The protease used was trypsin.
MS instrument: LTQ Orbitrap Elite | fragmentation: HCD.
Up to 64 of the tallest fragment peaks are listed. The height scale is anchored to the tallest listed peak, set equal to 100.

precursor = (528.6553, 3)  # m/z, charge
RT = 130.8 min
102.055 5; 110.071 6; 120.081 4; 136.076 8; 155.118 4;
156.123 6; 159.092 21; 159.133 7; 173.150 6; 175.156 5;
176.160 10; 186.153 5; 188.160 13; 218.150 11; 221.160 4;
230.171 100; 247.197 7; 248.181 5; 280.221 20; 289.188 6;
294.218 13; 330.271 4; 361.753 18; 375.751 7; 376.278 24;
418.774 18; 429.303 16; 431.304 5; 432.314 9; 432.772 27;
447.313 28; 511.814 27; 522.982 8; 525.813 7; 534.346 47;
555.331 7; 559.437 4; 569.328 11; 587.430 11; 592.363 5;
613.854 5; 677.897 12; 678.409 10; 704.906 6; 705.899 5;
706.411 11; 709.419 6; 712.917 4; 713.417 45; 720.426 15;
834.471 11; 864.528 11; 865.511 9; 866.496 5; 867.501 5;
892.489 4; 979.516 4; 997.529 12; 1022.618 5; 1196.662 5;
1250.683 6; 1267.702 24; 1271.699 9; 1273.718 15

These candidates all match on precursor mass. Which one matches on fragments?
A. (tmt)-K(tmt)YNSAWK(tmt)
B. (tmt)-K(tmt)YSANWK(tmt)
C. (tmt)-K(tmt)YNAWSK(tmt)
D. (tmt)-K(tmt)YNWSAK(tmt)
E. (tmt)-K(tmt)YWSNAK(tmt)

It is D, (tmt)-K(tmt)YNWSAK(tmt). b and y ion matches: 11 for A, 8 for B, 9 for C, 13 for D and 8 for E.

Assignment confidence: 99%
Peak annotations: 136.08: imm(Y) | 159.09: imm(W) | 230.17: intact tag | 294.22: b1++ | 375.75: b2++ | 376.28: y1 | 429.30: y2-H2O | 432.77: b3++ | 447.31: y2 | 522.98: parent-NH3+++ | 525.81: b4++ | 534.35: y3 | 559.44: a1 | 569.33: b5++ | 587.43: b1 | 720.43: y4 | 834.47: y5 | 864.53: b3 | 979.52: y6-H2O | 997.53: y6